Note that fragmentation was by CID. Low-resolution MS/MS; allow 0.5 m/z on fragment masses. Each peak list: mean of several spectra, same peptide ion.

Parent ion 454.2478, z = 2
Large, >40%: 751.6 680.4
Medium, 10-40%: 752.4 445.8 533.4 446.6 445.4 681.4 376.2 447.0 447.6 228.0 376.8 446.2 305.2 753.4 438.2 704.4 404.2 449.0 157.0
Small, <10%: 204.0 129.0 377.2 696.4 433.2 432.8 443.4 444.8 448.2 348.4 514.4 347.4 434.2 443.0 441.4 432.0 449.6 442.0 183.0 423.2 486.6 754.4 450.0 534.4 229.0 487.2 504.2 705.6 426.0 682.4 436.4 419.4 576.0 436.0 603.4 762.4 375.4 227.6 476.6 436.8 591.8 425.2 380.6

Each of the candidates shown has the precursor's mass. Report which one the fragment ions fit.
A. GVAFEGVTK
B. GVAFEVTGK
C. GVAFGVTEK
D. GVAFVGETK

Option B. Compare the matched b and y ions: 11 for A, 14 for B, 11 for C and 10 for D.

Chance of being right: 99%
Assignments: y2+ at 204.0; y3+ at 305.2; y4+ at 404.2; y5+ at 533.4; y6+ at 680.4; y7+ at 751.6; y7++ at 376.2; b2+ at 157.0; b3+ at 228.0; b4+ at 375.4; b5+ at 504.2; b6+ at 603.4; b7+ at 704.4; a2+ or y1-H2O+ at 129.0; prec-H2O++ at 445.4; y5+ iso1 at 534.4; y6+ iso1 at 681.4; b7+ iso1 at 705.6; y7+ iso1 at 752.4